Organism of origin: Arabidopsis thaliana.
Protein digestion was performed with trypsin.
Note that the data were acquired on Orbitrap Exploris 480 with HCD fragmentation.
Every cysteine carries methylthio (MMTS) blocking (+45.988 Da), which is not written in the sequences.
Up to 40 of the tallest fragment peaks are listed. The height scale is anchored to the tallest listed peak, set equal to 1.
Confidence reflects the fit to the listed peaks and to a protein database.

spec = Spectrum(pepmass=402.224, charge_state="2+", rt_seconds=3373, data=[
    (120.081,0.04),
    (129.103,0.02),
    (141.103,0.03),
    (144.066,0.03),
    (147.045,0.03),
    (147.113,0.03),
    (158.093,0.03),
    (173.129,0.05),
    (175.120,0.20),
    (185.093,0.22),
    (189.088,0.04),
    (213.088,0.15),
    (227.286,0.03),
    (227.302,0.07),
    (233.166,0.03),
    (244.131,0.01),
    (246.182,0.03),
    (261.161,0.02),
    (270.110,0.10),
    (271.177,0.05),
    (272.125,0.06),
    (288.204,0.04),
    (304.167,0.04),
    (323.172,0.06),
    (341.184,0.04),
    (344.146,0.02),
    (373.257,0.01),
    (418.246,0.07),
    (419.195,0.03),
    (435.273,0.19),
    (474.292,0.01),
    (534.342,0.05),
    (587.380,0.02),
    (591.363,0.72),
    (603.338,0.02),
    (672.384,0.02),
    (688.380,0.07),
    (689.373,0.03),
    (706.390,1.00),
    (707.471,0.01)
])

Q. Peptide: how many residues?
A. The peptide is 7 residues long.

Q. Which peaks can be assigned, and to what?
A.
- Imm-F, 120.08
- y1-NH3, 158.09
- y1, 175.12
- a2, 185.09
- b2, 213.09
- int. FL-CO, 233.17
- int. FL, 261.16
- b3, 270.11
- y2-NH3, 271.18
- int. DGV, 272.13
- y2, 288.20
- int. GVF, 304.17
- y3-NH3, 418.25
- int. DGVF, 419.20
- y3, 435.27
- y4, 534.34
- y5, 591.36
- y6-H2O, 688.38
- y6, 706.39

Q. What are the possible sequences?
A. PDGVFLR
P(correct): 99%
Not ruled out: n/a